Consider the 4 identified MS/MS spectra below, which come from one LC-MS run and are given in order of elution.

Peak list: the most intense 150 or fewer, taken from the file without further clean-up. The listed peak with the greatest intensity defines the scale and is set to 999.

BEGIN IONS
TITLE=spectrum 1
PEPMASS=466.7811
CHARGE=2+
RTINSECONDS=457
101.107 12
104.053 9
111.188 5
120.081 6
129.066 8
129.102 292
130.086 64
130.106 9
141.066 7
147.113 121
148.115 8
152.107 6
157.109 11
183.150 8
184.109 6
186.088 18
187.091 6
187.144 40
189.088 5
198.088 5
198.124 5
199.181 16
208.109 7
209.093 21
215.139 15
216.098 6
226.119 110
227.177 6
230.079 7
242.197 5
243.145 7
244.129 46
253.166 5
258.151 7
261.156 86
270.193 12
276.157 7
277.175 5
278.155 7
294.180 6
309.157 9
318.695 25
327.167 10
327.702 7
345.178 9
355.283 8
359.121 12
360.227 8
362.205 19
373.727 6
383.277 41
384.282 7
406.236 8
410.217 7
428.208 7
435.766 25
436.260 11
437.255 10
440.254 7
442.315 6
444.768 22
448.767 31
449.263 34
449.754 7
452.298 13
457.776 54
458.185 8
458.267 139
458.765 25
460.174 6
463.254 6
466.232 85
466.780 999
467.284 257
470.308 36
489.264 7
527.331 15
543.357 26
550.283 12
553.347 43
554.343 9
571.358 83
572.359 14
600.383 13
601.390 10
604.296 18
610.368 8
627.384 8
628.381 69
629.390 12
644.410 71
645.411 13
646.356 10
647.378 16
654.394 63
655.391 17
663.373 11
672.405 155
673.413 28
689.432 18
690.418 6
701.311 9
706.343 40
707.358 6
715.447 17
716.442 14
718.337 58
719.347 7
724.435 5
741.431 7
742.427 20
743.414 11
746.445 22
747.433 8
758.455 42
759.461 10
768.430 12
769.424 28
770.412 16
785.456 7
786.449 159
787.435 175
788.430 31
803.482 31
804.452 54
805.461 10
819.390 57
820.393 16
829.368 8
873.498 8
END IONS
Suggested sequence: RILSTTNK
Confidence in the match: confident, 99%
Alternatives: n/a
PTMs: none
Molecular formula: C39H73N13O13
Mass error: +2.8 ppm
Explained intensity: 66%
Protein: Chemotaxis protein CheY (cheY, Q6LYQ5)
Location: 22-29
Observed mass: 931.548 Da
Fragment ions: 101.11 [K immonium] | 129.10 [y1-H2O+] | 130.09 [y1-NH3+] | 130.11 [y1-H2O+ isotope] | 147.11 [y1+] | 148.12 [y1+ isotope] | 189.09 [internal ST] | 198.09 [internal TN-H2O] | 199.18 [internal IL-CO] | 216.10 [internal TN] | 227.18 [internal IL] | 242.20 [a2+] | 243.15 [y2-H2O+] | 244.13 [y2-NH3+] | 253.17 [b2-NH3+] | 261.16 [y2+] | 270.19 [b2+] | 277.18 [b5-H2O++] | 327.70 [b6-H2O++] | 345.18 [y3-NH3+] | 355.28 [a3+] | 362.21 [y3+] | 383.28 [b3+] | 384.28 [b3+ isotope] | 442.32 [a4+] | 452.30 [b4-H2O+] | 457.78 [precursor-H2O++] | 458.27 [precursor-NH3++] | 458.77 [precursor-NH3++ isotope] | 463.25 [y4+] | 466.78 [precursor++] | 467.28 [precursor++ isotope] | 470.31 [b4+] | 550.28 [y5+] | 553.35 [b5-H2O+] | 571.36 [b5+] | 572.36 [b5+ isotope] | 644.41 [a6+] | 645.41 [a6+ isotope] | 654.39 [b6-H2O+] | 663.37 [y6+] | 672.41 [b6+] | 673.41 [b6+ isotope] | 758.46 [a7+] | 759.46 [a7+ isotope] | 768.43 [b7-H2O+] | 769.42 [b7-NH3+] | 786.45 [b7+]

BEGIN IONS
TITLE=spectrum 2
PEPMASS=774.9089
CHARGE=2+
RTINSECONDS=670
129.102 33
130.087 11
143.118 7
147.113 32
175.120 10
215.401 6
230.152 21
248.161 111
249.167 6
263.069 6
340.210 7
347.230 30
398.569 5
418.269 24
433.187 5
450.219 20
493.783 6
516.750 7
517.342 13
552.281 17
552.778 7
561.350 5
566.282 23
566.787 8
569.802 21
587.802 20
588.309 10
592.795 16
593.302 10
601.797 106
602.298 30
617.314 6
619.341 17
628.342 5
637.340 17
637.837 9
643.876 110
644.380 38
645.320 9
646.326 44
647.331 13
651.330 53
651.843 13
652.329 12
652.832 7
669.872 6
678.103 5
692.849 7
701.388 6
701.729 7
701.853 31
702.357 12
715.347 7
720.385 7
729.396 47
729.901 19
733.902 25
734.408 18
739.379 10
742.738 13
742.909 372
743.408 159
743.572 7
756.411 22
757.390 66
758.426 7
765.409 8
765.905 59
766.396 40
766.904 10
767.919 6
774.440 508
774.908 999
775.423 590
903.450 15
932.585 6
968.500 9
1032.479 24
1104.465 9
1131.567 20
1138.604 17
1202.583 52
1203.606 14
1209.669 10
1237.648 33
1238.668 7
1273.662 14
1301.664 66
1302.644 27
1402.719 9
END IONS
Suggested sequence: M[Oxidation]DGKLRADEVAVTK
Confidence in the match: confident, 99%
Alternatives: n/a
PTMs: oxidation on M1
Molecular formula: C64H113N19O23S
Mass error: +3.6 ppm
Explained intensity: 59%
Protein: Thiamine thiazole synthase (thi4, Q6LXJ8)
Location: 1-14
Observed mass: 1547.803 Da
Fragment ions: 129.10 [y1-H2O+] | 130.09 [y1-NH3+] | 147.11 [y1+] | 230.15 [y2-H2O+] | 248.16 [y2+] | 249.17 [y2+ isotope] | 263.07 [b2+] | 347.23 [y3+] | 418.27 [y4+] | 516.75 [b9++] | 517.34 [y5+] | 566.28 [b10++] | 566.79 [b10++ isotope] | 592.80 [b11-H2O++] | 601.80 [b11++] | 602.30 [b11++ isotope] | 643.88 [y12++] | 644.38 [y12++ isotope] | 651.33 [b12++] | 692.85 [b13-H2O++] | 701.39 [y13++] | 701.85 [b13++] | 702.36 [b13++ isotope] | 742.91 [precursor-CH4SO++] | 743.41 [precursor-CH4SO++ isotope] | 765.91 [precursor-H2O++] | 766.40 [precursor-NH3++] | 766.90 [precursor-NH3++ isotope] | 774.91 [precursor++] | 903.45 [b8+] | 1032.48 [b9+] | 1131.57 [b10+] | 1202.58 [b11+] | 1273.66 [a12+] | 1301.66 [b12+] | 1402.72 [b13+]

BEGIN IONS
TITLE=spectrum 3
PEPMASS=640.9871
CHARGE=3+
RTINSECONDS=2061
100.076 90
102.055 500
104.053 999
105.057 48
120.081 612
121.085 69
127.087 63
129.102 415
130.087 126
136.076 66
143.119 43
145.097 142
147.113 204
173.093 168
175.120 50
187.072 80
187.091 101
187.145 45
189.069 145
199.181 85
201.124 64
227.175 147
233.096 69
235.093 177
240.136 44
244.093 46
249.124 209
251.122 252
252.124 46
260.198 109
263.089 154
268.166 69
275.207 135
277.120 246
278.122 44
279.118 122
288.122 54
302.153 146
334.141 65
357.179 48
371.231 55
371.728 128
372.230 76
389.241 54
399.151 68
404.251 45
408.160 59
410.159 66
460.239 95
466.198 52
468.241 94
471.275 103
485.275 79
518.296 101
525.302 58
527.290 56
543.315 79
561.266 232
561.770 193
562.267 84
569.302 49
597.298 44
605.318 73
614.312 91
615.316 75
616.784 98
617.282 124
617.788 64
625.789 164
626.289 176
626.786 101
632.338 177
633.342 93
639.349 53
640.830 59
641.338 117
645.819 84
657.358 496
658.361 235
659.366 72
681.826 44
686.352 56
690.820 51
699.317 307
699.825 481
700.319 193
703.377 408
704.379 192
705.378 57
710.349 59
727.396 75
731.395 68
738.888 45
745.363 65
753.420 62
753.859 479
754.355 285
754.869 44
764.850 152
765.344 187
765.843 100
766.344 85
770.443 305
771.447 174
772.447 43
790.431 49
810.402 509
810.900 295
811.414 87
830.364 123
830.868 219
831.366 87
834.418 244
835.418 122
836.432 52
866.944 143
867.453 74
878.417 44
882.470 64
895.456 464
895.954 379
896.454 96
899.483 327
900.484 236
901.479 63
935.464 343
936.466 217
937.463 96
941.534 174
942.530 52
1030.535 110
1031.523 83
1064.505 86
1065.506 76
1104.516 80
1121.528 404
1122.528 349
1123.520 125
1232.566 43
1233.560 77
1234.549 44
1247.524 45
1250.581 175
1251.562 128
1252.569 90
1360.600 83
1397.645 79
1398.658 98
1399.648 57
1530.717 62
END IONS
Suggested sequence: MGIISEERDWVTDELK
Confidence in the match: confident, 99%
Alternatives: n/a
PTMs: none
Molecular formula: C83H133N21O29S
Mass error: +5.0 ppm
Explained intensity: 26%
Protein: Tetrahydromethanopterin:alpha-L-glutamate ligase (mptN, Q6LZC7)
Location: 3-18
Observed mass: 1919.939 Da
Fragment ions: 102.06 [E immonium] | 104.05 [M immonium] | 105.06 [M immonium isotope] | 129.10 [y1-H2O+] | 130.09 [y1-NH3+] | 147.11 [y1+] | 189.07 [b2+] | 260.20 [y2+] | 302.15 [b3+] | 371.23 [y3-H2O+] | 389.24 [y3+] | 605.32 [y5+] | 645.82 [y10++] | 710.35 [y11++] | 753.86 [y12++] | 754.36 [y12++ isotope] | 810.40 [y13++] | 810.90 [y13++ isotope] | 866.94 [y14++] | 895.46 [y15++] | 895.95 [y15++ isotope] | 896.45 [y15++ 2nd isotope]
Likely interfering peptide: ATLKENLEMMFEGETMANNEKK/4 at m/z 640.31, with 173.09 [b2+] | 275.21 [y2+] | 404.25 [y3+] | 518.30 [y4+] | 543.32 [b5+] | 632.34 [y5+] | 657.36 [b6+] | 703.38 [y6+] | 770.44 [b7+] | 834.42 [y7+] | 899.48 [b8+] | 935.46 [y8+] | 1064.51 [y9+] | 1121.53 [y10+] | 1397.65 [y12+]

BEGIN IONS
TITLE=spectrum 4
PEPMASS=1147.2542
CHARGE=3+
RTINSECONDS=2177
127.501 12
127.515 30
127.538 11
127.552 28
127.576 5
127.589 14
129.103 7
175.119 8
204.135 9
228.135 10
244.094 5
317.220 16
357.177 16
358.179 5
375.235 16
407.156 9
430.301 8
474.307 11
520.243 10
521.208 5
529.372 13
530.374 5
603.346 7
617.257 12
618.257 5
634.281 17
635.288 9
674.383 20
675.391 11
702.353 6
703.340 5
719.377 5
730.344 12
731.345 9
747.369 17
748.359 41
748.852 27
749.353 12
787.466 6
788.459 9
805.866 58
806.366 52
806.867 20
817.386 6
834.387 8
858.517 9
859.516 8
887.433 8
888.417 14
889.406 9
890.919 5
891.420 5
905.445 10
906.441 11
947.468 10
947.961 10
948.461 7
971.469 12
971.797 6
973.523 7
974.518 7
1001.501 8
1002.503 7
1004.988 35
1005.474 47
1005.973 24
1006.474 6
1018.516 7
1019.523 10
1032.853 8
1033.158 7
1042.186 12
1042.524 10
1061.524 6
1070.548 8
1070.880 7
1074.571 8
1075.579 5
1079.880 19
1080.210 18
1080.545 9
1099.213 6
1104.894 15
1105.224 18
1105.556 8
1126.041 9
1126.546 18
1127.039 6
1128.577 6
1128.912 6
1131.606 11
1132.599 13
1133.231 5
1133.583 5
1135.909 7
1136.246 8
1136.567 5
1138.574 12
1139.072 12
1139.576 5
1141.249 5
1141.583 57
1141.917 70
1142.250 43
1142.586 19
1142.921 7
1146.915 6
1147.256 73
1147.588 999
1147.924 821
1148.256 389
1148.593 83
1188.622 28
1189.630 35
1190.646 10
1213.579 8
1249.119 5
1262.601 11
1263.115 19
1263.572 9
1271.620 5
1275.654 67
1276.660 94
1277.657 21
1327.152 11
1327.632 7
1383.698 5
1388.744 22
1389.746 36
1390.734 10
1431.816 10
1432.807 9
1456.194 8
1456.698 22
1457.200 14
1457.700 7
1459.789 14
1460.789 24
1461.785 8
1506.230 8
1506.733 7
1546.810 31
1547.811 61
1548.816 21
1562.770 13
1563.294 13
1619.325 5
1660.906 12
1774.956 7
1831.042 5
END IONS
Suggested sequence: GYRAEEAYRNLGDDGLIDLESSVKSGDVILGK
Confidence in the match: fairly confident, 90%
Alternatives: n/a
PTMs: none
Molecular formula: C148H239N41O53
Mass error: +4.1 ppm
Explained intensity: 16%
Protein: DNA-directed RNA polymerase subunit beta (rpoB1, Q6LXI9)
Location: 267-298
Observed mass: 3438.741 Da
Fragment ions: 129.10 [y1-H2O+] | 204.14 [y2+] | 317.22 [y3+] | 430.30 [y4+] | 529.37 [y5+] | 530.37 [y5+ isotope] | 748.36 [b13++] | 788.46 [y8+] | 805.87 [b14++] | 806.37 [b14++ isotope] | 806.87 [b14++ 2nd isotope] | 834.39 [b15++] | 890.92 [b16++] | 891.42 [b16++ isotope] | 947.47 [b17++] | 947.96 [b17++ isotope] | 948.46 [b17++ 2nd isotope] | 1004.99 [b18++] | 1061.52 [b19++] | 1126.04 [b20++] | 1126.55 [b20++ isotope] | 1127.04 [b20++ 2nd isotope] | 1141.25 [precursor-H2O+++] | 1141.58 [precursor-NH3+++] | 1141.92 [precursor-NH3+++ isotope] | 1142.25 [precursor-NH3+++ 2nd isotope] | 1142.59 [precursor-NH3+++ 3rd isotope] | 1147.26 [precursor+++] | 1262.60 [b23++] | 1431.82 [y14+] | 1432.81 [y14+ isotope] | 1456.19 [b27++] | 1456.70 [b27++ isotope] | 1457.20 [b27++ 2nd isotope] | 1457.70 [b27++ 3rd isotope] | 1546.81 [y15+]

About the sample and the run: Organisms in this study: Nitratidesulfovibrio vulgaris str. Hildenborough and Methanococcus maripaludis S2. Sample conditions: treatment: monoculture; material: whole cells; medium: CCMA medium, anaerobic, 37 °C; time: stationary phase. Digestion was done with trypsin. Recorded with HCD fragmentation (instrument: Orbitrap Exploris 480).